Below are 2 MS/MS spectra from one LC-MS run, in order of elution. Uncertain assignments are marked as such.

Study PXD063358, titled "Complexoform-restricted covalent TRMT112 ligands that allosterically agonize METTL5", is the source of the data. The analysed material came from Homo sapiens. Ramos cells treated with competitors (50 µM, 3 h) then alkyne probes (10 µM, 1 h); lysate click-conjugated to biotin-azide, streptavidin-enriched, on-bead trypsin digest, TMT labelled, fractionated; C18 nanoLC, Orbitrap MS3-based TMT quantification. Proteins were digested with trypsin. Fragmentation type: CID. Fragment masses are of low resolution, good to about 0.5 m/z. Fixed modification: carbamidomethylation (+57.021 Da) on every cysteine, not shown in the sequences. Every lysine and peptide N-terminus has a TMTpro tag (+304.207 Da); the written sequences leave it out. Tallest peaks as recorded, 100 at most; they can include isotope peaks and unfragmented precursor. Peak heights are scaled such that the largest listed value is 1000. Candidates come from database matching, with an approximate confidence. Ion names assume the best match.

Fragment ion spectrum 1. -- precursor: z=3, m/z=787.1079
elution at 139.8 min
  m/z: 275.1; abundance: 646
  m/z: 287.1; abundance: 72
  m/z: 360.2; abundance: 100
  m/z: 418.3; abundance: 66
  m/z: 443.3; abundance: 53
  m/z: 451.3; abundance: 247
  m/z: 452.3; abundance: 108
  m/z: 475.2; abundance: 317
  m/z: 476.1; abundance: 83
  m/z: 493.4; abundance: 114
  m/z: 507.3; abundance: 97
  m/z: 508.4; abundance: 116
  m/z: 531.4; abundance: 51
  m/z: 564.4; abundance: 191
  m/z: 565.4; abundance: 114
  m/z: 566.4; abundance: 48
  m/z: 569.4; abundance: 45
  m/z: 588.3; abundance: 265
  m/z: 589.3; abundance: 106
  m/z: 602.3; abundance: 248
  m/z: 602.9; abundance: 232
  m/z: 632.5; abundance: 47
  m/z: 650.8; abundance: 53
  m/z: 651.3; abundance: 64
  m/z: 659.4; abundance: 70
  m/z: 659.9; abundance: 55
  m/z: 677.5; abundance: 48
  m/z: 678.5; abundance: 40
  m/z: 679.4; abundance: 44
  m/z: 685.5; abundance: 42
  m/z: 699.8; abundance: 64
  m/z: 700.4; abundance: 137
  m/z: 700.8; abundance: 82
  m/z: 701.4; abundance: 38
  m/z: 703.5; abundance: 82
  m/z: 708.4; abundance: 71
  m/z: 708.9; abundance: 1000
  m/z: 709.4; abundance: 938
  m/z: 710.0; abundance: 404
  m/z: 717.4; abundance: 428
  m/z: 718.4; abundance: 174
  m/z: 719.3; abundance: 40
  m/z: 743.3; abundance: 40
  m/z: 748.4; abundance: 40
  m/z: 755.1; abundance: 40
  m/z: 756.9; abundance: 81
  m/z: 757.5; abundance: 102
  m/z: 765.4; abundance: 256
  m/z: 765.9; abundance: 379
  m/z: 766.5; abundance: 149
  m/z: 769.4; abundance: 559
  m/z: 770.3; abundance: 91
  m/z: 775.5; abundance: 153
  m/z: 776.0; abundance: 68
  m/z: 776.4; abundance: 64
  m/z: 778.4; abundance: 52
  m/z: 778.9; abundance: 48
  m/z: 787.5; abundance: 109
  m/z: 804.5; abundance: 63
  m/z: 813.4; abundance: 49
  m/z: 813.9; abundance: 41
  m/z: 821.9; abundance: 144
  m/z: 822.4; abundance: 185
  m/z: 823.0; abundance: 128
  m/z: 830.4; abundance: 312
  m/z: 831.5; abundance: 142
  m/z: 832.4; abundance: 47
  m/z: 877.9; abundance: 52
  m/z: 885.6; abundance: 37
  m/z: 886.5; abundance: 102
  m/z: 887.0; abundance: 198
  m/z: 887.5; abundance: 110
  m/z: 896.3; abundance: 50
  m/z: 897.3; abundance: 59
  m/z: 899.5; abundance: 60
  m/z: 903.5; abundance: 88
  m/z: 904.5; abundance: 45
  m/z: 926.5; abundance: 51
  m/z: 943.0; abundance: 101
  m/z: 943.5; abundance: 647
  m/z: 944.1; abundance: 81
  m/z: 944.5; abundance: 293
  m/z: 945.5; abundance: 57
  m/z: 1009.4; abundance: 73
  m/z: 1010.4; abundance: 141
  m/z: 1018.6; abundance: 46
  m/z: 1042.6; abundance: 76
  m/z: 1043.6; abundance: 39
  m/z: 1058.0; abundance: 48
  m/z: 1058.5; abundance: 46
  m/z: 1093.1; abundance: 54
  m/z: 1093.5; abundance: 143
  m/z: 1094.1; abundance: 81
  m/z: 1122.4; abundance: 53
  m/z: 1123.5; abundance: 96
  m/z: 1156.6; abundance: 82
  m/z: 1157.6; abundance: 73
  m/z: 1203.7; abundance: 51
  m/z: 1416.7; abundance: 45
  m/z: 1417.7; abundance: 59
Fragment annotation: 360.2 y3; 418.3 b1; 475.2 y4; 476.1 y4 isotope; 531.4 b2; 588.3 y5; 589.3 y5 isotope; 602.3 b9^2; 632.5 b3; 659.4 b10^2; 685.5 b4-18; 703.5 b4; 708.9 b11^2; 717.4 y6; 718.4 y6 isotope; 765.9 b12^2; 769.4 y14-18^2; 778.4 y14^2; 804.5 b5; 822.4 b13^2; 830.4 y7; 831.5 y7 isotope; 885.6 b6-18; 887.0 b14^2; 903.5 b6; 904.5 b6 isotope; 926.5 y8-17; 943.0 b15^2; 943.5 y8; 1018.6 b7; 1042.6 y9; 1043.6 y9 isotope; 1093.5 b18^2; 1156.6 y10; 1157.6 y10 isotope; 1203.7 b9; 1416.7 b11
Sequence: ILTATVDNANVLLQ(deam)IDNAR
Certainty: confident, 99%
Mass error: -2.6 ppm

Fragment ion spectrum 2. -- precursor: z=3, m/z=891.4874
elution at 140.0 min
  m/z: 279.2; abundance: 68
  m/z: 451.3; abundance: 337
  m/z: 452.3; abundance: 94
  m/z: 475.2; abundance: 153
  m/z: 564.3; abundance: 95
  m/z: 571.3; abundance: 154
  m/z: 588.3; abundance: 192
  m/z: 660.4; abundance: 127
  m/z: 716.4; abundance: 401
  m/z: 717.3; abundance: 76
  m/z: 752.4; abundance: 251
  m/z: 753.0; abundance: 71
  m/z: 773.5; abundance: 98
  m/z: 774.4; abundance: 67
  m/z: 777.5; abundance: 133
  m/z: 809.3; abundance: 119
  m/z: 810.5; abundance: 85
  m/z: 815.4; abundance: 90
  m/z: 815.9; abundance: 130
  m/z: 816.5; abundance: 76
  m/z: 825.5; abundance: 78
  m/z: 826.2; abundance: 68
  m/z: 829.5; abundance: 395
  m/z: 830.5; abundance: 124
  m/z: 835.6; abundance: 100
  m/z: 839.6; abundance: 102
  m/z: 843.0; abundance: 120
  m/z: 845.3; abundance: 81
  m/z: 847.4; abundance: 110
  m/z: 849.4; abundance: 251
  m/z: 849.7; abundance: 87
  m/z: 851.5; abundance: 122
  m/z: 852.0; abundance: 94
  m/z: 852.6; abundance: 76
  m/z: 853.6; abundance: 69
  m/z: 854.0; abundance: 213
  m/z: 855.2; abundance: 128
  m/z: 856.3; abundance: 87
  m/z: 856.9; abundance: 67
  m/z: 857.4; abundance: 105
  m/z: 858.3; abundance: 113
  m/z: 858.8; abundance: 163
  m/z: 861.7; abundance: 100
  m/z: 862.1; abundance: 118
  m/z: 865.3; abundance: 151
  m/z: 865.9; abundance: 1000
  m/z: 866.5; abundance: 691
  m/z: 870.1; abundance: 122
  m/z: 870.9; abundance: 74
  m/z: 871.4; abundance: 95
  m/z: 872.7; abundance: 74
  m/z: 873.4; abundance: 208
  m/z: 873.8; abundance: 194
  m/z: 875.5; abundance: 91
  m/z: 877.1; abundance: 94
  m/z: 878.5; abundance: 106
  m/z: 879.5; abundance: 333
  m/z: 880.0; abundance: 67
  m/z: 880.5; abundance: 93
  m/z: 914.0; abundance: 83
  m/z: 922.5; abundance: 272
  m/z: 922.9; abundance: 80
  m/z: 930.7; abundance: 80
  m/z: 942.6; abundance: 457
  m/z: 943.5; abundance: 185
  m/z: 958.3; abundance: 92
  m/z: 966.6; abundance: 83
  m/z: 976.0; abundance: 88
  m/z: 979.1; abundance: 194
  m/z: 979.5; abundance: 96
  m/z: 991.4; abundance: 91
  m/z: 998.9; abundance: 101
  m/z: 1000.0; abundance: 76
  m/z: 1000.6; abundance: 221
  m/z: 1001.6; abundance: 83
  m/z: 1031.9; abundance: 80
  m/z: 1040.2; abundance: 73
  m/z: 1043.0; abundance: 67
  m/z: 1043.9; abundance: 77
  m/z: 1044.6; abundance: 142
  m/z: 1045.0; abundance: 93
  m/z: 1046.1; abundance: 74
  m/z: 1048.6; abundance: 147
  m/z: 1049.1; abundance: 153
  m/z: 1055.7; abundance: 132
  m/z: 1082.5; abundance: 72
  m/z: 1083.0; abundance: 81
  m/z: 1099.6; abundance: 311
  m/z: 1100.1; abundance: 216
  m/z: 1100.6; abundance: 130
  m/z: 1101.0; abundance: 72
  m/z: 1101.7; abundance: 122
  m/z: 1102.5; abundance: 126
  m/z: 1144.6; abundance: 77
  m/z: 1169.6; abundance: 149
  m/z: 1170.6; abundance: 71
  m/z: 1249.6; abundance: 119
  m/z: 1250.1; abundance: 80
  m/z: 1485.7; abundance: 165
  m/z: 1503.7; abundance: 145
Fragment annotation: 475.2 y4; 571.3 y5-17; 588.3 y5; 660.4 b3; 716.4 y6; 717.3 y6 isotope; 752.4 b11^2; 773.5 b4; 829.5 y7; 830.5 y7 isotope; 856.9 b13-18^2; 865.9 b13^2; 922.5 b14^2; 942.6 y8; 943.5 y8 isotope; 979.1 b15^2; 1043.0 b16^2; 1055.7 y9; 1099.6 b17^2; 1102.5 b7; 1169.6 y10; 1170.6 y10 isotope; 1249.6 b20^2
Sequence: NQILN(deam)LTTDNANILLQIDNAR
Certainty: possible, 40%
Runners-up: NQILNLTTDN(deam)ANILLQIDNAR, unlikely, 35%; N(deam)QILNLTTDNANILLQIDNAR, unlikely, 15%
The peaks do not settle the modification site.